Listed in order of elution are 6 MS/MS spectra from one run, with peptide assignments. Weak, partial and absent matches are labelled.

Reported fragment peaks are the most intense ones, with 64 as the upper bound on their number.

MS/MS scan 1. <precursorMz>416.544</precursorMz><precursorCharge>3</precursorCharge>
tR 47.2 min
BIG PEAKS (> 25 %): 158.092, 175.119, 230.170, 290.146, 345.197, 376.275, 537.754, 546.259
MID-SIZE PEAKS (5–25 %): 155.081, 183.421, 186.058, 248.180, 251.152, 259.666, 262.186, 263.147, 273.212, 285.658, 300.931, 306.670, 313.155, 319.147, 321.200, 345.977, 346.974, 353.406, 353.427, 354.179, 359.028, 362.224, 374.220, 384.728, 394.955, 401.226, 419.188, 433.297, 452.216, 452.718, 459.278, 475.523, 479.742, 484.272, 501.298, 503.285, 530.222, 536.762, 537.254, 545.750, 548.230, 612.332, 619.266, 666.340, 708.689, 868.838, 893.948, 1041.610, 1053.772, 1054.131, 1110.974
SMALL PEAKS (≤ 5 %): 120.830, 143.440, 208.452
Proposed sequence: (tmt)-DRQAEEDR (99%)
Modifications: a TMT 6/10/11-plex tag on the N-terminus
Share of listed intensity explained: 46%
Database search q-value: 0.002
Matched peaks: y1+ (175.12); y2+ (290.15); y3+ (419.19); y4+ (548.23); y5+ (619.27); y7++ (452.22); b1+ (345.20); b2+ (501.30); b2++ (251.15); b6++ (479.74); b7++ (537.25); y1-NH3+ (158.09); y4-H2O+ (530.22); b2-NH3+ (484.27); b3-NH3+ (612.33); b3-NH3++ (306.67); tag ion (230.17)

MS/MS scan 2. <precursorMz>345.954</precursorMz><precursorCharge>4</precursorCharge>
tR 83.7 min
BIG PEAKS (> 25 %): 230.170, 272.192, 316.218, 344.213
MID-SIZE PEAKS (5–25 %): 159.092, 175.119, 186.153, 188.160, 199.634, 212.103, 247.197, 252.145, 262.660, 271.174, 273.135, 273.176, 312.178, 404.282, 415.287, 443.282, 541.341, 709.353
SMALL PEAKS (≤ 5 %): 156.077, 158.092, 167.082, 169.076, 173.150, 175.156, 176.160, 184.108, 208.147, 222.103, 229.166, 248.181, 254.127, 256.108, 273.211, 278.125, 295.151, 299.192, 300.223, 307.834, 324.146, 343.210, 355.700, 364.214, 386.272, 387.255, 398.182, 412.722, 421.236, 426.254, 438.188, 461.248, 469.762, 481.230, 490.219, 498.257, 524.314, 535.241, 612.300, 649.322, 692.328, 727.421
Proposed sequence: not identified

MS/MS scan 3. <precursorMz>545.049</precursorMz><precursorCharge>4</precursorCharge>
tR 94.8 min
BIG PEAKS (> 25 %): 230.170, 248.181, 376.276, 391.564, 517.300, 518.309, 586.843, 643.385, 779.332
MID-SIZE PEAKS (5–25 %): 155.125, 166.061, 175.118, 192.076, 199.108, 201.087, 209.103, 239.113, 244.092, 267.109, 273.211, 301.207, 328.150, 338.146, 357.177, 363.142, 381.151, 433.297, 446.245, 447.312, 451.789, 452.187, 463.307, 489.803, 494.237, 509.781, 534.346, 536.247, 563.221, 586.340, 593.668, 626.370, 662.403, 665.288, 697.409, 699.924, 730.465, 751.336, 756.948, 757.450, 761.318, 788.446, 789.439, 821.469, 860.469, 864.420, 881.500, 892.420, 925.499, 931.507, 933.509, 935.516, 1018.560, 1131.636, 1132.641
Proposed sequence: no reliable match

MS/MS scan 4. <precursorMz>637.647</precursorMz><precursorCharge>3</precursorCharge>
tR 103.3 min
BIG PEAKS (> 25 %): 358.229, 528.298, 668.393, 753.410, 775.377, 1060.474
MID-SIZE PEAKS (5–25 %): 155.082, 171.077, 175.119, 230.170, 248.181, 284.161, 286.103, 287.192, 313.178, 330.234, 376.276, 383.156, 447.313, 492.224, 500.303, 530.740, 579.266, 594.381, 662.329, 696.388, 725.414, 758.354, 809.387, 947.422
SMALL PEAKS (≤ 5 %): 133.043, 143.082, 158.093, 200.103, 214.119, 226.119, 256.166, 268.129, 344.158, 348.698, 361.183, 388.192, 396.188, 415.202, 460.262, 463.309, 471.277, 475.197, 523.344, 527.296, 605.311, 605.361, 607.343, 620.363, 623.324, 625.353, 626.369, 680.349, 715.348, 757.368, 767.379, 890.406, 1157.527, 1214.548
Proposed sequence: not identified

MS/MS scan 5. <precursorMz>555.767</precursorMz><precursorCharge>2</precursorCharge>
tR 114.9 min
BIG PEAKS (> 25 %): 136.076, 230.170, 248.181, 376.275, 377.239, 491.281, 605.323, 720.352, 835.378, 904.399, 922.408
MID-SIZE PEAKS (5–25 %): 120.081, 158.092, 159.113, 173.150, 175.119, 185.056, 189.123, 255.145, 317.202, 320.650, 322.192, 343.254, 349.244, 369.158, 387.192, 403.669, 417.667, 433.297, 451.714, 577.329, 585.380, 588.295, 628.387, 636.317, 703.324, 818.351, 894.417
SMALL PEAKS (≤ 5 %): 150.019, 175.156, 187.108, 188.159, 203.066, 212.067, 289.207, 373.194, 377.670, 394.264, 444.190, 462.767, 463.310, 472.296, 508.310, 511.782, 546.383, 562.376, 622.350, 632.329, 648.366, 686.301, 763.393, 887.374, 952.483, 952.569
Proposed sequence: (tmt)-FNNDDSVA (70%); or something unlisted (30%)
Matched peaks: y2+ (189.12); b1+ (377.24); b2+ (491.28); b3+ (605.32); b4+ (720.35); b5+ (835.38); b6+ (922.41); b3-NH3+ (588.30); b4-NH3+ (703.32); b5-NH3+ (818.35); b6-H2O+ (904.40); a1+ (349.24); a3+ (577.33); a6+ (894.42); internal SV-CO (159.11); internal DS-H2O (185.06); internal SV (187.11); internal DS (203.07); imm(F) (120.08); tag ion (230.17)

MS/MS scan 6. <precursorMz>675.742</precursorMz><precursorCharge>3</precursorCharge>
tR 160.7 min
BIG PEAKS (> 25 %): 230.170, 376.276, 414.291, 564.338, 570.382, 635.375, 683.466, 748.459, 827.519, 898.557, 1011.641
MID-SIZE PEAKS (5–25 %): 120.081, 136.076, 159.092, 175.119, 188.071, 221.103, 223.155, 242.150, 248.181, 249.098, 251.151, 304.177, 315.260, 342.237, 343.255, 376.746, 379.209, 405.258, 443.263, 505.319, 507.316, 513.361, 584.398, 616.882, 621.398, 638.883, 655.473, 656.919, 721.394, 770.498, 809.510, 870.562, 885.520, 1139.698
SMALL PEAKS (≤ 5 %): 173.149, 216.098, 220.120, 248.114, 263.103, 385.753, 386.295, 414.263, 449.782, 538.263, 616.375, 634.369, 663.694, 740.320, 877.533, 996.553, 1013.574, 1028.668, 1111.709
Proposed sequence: unknown

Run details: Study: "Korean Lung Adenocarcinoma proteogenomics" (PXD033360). Organism of origin: Homo sapiens. Recorded for this sample: material: lung tissue; clinical group: never-smoker lung adenocarcinoma without EGFR or ALK alteration; extract: tryptic peptides, high-pH reversed-phase fraction, global proteome; fraction: 10. Enzyme: trypsin. Peptides were fragmented with HCD and the spectra were recorded on Q Exactive.